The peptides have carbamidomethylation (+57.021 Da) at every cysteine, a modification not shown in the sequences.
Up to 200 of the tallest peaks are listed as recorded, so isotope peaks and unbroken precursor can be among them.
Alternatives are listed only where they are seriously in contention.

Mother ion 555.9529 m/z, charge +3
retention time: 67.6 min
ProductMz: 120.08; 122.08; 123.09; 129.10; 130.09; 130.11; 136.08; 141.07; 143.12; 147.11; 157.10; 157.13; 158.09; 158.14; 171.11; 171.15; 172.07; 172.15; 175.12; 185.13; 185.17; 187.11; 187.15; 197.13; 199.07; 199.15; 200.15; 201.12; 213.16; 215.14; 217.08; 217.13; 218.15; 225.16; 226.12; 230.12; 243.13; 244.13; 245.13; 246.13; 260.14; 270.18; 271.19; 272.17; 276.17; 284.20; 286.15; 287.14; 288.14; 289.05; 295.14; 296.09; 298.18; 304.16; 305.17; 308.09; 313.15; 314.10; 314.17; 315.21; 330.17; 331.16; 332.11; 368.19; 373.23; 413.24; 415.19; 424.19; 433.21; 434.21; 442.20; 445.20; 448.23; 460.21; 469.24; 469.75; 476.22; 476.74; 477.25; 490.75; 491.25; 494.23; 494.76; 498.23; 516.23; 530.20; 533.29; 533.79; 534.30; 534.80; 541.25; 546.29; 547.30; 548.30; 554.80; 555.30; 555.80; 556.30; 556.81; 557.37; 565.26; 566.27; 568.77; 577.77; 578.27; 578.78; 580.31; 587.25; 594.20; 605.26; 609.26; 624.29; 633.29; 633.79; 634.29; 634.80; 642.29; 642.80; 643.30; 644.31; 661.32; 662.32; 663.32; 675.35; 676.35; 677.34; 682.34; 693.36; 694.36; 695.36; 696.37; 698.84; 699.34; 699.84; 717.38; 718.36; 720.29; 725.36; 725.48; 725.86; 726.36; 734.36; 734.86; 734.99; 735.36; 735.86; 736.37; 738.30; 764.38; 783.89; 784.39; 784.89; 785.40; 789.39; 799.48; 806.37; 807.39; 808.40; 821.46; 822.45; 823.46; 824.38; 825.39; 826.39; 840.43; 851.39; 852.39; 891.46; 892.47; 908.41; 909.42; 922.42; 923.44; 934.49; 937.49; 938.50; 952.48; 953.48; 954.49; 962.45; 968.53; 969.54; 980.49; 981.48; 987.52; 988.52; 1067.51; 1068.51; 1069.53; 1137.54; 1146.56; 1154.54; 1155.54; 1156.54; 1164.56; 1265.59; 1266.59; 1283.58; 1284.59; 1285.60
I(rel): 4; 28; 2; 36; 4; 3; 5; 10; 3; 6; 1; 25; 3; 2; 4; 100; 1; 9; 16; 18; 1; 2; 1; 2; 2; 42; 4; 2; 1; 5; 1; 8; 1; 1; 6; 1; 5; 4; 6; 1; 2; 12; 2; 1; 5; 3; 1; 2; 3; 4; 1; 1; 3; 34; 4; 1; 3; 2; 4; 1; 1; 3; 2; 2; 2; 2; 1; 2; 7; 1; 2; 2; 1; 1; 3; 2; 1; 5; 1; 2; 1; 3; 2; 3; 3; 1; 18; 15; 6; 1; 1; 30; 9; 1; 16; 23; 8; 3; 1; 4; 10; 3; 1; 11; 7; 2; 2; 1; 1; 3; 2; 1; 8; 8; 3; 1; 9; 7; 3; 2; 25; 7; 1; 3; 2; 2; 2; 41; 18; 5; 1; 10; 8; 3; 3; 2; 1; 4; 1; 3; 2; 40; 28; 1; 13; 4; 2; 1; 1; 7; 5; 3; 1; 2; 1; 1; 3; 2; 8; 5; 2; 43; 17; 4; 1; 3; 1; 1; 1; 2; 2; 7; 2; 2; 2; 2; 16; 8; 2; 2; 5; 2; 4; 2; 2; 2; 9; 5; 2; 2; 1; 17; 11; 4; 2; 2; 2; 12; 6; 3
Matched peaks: 175.12 = y1 +R, 304.16 = y2 +E, 433.21 = y3 +E, 546.29 = y4 +L, 661.32 = y5 +D, 331.16 = y5^2, 824.38 = y6 +Y, 952.48 = y7 +K, 476.74 = y7^2, 1067.51 = y8 +D, 1154.54 = y9 +S, 577.77 = y9^2, 1283.58 = y10 +E, 642.29 = y10^2, 698.84 = y11^2 +L, 734.36 = y12^2 +A, 783.89 = y13^2 +V, 199.15 = b2 +VV, 270.18 = b3 +A, 158.09 = y1-NH3, 286.15 = y2-H2O, 287.14 = y2-NH3, 415.19 = y3-H2O, 806.37 = y6-H2O, 568.77 = y9-H2O^2, 633.29 = y10-H2O^2, 987.52 = b9-H2O, 494.76 = b9-NH3^2, 171.15 = a2, 143.12 = internal VA-CO, 157.13 = internal AL-CO, 171.11 = internal VA, 185.13 = internal AL, 199.07 = internal ES-H2O, 215.14 = internal LE-CO, 217.08 = internal ES, 243.13 = internal LE, 244.13 = internal DK, 284.20 = internal VAL, 314.10 = internal ESD-H2O, 314.17 = internal ALE, 330.17 = internal LES, 332.11 = internal ESD, 413.24 = internal VALE, 445.20 = internal LESD, 460.21 = internal ESDK, 136.08 = Y immonium, 158.14 = internal AL-CO+i, 172.15 = a2+i, 200.15 = b2+i, 271.19 = b3+i, 305.17 = y2+i, 434.21 = y3+i, 477.25 = y7^2+i, 547.30 = y4+i, 548.30 = y4+2i, 578.27 = y9^2+i, 578.78 = y9^2+2i, 633.79 = y10-H2O^2+i, 642.80 = y10^2+i, 643.30 = y10^2+2i, 662.32 = y5+i, 663.32 = y5+2i, 699.34 = y11^2+i, 699.84 = y11^2+2i, 734.86 = y12^2+i, 735.36 = y12^2+2i, 735.86 = y12^2+3i, 784.39 = y13^2+i, 784.89 = y13^2+2i, 785.40 = y13^2+3i, 825.39 = y6+i, 826.39 = y6+2i, 953.48 = y7+i, 954.49 = y7+2i, 988.52 = b9-H2O+i, 1068.51 = y8+i, 1155.54 = y9+i, 1156.54 = y9+2i, 1284.59 = y10+i, 1285.60 = y10+2i
Top hit: VVALESDKYDLEER
ID confidence: near certain, 99%
Mods: none
Formula: C72H116N18O27
Error: +6.7 ppm
Intensity explained: 62%
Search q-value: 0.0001

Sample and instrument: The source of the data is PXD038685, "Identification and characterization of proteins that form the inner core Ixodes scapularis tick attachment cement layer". Species in the dataset: Ixodes scapularis and Oryctolagus cuniculus. Sample conditions: extract: urea protein extract, trypsin digest. Protein cleavage by trypsin. Spectrometer: Q Exactive HF.